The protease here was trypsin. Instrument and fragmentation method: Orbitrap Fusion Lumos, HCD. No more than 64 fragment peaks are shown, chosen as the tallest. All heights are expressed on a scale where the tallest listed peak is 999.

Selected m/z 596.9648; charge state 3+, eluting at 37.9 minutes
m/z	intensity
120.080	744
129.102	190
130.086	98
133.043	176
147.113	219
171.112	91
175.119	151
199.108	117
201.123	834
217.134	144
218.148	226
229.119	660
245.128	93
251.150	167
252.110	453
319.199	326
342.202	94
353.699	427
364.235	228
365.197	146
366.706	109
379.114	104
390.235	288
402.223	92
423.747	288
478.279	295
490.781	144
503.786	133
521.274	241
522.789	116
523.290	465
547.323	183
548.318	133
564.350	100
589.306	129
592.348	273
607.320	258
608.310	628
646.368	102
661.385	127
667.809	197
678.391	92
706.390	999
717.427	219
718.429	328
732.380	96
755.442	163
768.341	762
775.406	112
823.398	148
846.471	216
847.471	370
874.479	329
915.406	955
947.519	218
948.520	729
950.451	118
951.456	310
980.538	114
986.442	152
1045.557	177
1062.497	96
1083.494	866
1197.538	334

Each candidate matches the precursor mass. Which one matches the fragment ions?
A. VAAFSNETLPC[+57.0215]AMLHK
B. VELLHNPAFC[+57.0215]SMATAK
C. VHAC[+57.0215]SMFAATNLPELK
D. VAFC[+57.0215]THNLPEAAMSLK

The answer is VELLHNPAFC[+57.0215]SMATAK, option B. Match counts for b and y ions: 2 for A, 19 for B, 1 for C and 3 for D.

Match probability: 0.99
Matched peaks: 120.080 = Imm-F, 129.102 = y1-H2O, 130.086 = y1-NH3, 133.043 = Imm-C(cam), 147.113 = y1, 201.123 = a2, 218.148 = y2, 229.119 = b2, 251.150 = int(LH), 252.110 = int(HN), 319.199 = y3, 342.202 = b3, 353.699 = b6++, 364.235 = int(LLH), 365.197 = int(LHN), 390.235 = y4, 402.223 = b7++, 478.279 = int(LLHN), 521.274 = y5, 564.350 = a5, 592.348 = b5, 608.310 = y6, 667.809 = y12++, 678.391 = a6, 706.390 = b6, 768.341 = y7, 874.479 = b8, 915.406 = y8, 986.442 = y9, 1083.494 = y10, 1197.538 = y11
Likely co-fragmented peptide: FPTEGLSSVVR, 2+, precursor 596.32. Ions: 175.119 = y1, 245.128 = b2, 547.323 = y5, 717.427 = y7, 846.471 = y8, 947.519 = y9